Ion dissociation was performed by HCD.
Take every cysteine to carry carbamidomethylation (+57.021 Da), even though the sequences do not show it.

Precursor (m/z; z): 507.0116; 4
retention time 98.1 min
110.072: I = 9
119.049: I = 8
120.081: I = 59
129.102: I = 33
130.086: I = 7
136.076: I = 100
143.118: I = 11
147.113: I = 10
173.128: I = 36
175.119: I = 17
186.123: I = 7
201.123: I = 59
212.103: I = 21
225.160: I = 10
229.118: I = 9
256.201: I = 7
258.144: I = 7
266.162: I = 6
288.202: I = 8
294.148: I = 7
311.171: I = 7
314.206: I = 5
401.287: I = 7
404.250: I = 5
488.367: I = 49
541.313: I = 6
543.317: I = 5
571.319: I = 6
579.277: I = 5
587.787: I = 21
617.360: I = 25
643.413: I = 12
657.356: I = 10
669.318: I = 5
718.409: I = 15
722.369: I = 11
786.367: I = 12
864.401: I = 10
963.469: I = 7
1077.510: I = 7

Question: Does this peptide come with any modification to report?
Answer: No, there is none to report.

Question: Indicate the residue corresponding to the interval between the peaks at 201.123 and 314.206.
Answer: The observed gap, 113.083, agrees with the residue mass of leucine or isoleucine (L/I), 113.084.

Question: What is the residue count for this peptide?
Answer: 17 residues.

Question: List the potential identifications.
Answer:
  SLLAFGVYPNVCYHKEK	near certain, 99%

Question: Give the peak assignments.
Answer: [(147.113, "y1 +K"), (404.250, "y3 +KE"), (541.313, "y4 +H"), (864.401, "y6 +CY"), (963.469, "y7 +V"), (1077.510, "y8 +N"), (587.787, "y9^2 +P"), (669.318, "y10^2 +Y"), (201.123, "b2 +SL"), (314.206, "b3 +L"), (129.102, "y1-H2O"), (130.086, "y1-NH3"), (258.144, "y2-H2O"), (579.277, "y9-NH3^2"), (571.319, "b6-H2O"), (173.128, "a2"), (212.103, "internal PN"), (266.162, "internal HK"), (311.171, "internal PNV"), (110.072, "Imm-H"), (120.081, "Imm-F"), (136.076, "Imm-Y")]

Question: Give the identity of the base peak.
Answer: That's Imm-Y at m/z 136.076, in other words the immonium ion of tyrosine.